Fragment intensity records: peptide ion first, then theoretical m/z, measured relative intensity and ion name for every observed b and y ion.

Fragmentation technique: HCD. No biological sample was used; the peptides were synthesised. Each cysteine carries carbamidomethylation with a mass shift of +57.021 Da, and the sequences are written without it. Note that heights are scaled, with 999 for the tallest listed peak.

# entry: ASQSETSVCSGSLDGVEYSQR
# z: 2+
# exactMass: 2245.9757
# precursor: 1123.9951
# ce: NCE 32
Mass,Rel. Int.,Annotation
159.076,28,b2
175.119,154,y1
287.135,81,b3
303.178,108,y2
374.167,157,b4
390.210,333,y3
503.210,96,b5
553.273,432,y4
604.257,73,b6
682.315,531,y5
691.289,42,b7
781.384,82,y6
790.358,39,b8
838.405,921,y7
937.415,25,y17^2
953.432,349,y8
1066.516,175,y9
1153.548,174,y10
1210.570,364,y11
1297.602,496,y12
1457.633,999,y13
1556.701,240,y14
1643.733,305,y15
1744.781,205,y16
1873.823,56,y17
1960.855,34,y18

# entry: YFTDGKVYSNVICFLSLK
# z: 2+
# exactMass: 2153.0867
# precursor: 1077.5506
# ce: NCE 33
Mass,Rel. Int.,Annotation
147.113,640,y1
260.197,186,y2
311.139,772,b2
347.229,999,y3
412.187,227,b3
460.313,345,y4
607.381,228,y5
637.806,297,b11^2
712.330,269,b6
767.412,862,y6
785.937,234,y13^2
811.398,677,b7
880.496,260,y7
974.462,240,b8
1180.639,653,y10
1274.605,343,b11
1343.703,817,y11
1442.771,366,y12

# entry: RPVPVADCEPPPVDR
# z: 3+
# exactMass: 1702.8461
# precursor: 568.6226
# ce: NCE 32
Mass,Rel. Int.,Annotation
175.119,132,y1
195.111,29,y3^2
225.645,36,b4^2
243.637,38,y4^2
254.161,48,b2
275.179,13,b5^2
290.146,48,y2
292.164,287,y5^2
310.698,39,b6^2
340.690,617,y6^2
353.230,207,b3
368.211,56,b7^2
389.214,9,y3
448.226,17,b8^2
486.267,220,y4
549.351,233,b5
561.274,10,b10^2
583.320,360,y5
620.388,210,b6
680.373,999,y6
735.415,383,b7
809.415,67,y7
895.445,137,b8
969.446,21,y8
1024.488,352,b9
1084.473,9,y9
1155.510,12,y10

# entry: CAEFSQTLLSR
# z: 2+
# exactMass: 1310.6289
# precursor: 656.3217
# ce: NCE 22
Mass,Rel. Int.,Annotation
175.119,52,y1
232.075,628,b2
262.151,336,y2
361.118,889,b3
375.235,348,y3
488.319,151,y4
508.186,275,b4
589.367,344,y5
717.425,194,y6
804.457,999,y7
937.408,66,b8
951.526,941,y8
1050.492,82,b9
1080.568,990,y9
1151.605,60,y10

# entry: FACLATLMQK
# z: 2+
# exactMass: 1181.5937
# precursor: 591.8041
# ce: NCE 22
Mass,Rel. Int.,Annotation
147.113,169,y1
219.113,375,b2
275.171,137,y2
379.143,527,b3
406.212,214,y3
482.751,999,y8^2
492.228,141,b4
518.270,173,y9^2
519.296,108,y4
563.265,69,b5
620.344,360,y5
691.381,788,y6
777.396,99,b7
804.465,515,y7
964.495,765,y8
1035.533,161,y9
1036.495,56,b9

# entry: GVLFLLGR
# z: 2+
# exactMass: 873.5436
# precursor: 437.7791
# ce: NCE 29
Mass,Rel. Int.,Annotation
157.097,245,b2
175.119,66,y1
229.658,5,y4^2
232.140,138,y2
270.181,189,b3
303.192,15,y5^2
345.224,297,y3
359.734,14,y6^2
417.250,31,b4
458.309,797,y4
530.334,10,b5
605.377,999,y5
700.439,4,b7
718.461,600,y6

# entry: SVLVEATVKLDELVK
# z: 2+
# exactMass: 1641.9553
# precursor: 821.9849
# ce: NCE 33
Mass,Rel. Int.,Annotation
147.113,272,y1
187.108,652,b2
246.181,164,y2
300.192,999,b3
359.265,65,y3
399.260,188,b4
472.295,14,y8^2
488.308,153,y4
522.819,13,y9^2
528.303,90,b5
558.337,96,y10^2
578.335,14,b11^2
599.340,166,b6
603.335,104,y5
622.858,146,y11^2
642.856,11,b12^2
672.393,246,y12^2
699.398,61,b13^2
700.388,30,b7
716.419,210,y6
728.935,298,y13^2
778.469,15,y14^2
799.456,47,b8
844.514,267,y7
943.582,173,y8
1040.635,27,b10
1044.630,294,y9
1115.667,362,y10
1155.662,48,b11
1244.710,515,y11
1284.705,75,b12
1343.778,229,y12
1397.789,35,b13
1456.862,77,y13